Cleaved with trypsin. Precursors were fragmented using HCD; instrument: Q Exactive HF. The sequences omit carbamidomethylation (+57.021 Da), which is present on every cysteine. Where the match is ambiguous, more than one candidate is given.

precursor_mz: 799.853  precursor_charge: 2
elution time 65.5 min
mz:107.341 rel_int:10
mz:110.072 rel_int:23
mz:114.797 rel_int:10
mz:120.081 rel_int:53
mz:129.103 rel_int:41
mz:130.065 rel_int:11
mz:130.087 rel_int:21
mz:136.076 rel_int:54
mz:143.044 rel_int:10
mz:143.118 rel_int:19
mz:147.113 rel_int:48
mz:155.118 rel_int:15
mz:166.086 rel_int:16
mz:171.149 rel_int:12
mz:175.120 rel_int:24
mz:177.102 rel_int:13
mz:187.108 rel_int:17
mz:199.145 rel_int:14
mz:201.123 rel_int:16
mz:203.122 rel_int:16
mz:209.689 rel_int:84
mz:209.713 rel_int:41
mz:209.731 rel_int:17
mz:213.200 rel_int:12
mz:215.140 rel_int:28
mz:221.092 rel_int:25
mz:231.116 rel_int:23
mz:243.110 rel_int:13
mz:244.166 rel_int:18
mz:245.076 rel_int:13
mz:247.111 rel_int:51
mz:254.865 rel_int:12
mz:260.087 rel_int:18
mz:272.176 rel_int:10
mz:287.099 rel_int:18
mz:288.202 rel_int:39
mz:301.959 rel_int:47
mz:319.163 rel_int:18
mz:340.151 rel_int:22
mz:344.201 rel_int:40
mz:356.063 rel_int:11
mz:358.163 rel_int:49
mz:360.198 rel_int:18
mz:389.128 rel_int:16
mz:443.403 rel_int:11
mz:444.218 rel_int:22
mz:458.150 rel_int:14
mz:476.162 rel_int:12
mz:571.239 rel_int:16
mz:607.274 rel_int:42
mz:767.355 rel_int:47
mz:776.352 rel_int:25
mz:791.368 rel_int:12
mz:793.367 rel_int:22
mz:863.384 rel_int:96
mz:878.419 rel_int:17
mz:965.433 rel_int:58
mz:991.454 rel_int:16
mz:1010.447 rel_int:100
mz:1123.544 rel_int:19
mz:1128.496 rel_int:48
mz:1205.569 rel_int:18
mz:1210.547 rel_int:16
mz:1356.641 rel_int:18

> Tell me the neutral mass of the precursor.
Computed: 1597.691 Da. Method: (m/z − 1.00728) × 2.

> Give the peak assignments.
175.120 = y1 +R, 288.202 = y2 +I, 776.352 = y7, 863.384 = y8 +S, 1010.447 = y9 +F, 1123.544 = y10 +L, 1210.547 = y11 +S, 260.087 = b3 +SGD, 389.128 = b4 +E, 476.162 = b5 +S, 458.150 = b5-H2O, 571.239 = b6-H2O, 287.099 = GDN internal, 120.081 = imm F

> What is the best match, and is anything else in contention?
- SGDESLFSGDNSDIR - 0.99

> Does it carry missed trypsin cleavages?
There are none.

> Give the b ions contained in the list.
b3, b4 and b5.

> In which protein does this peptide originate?
UNE1 (At1g29300, A0A178WMX1), residues 415 to 429; the same sequence is also encoded elsewhere (other genes: 2).

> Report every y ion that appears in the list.
y1, y2, y7, y8, y9, y10 and y11.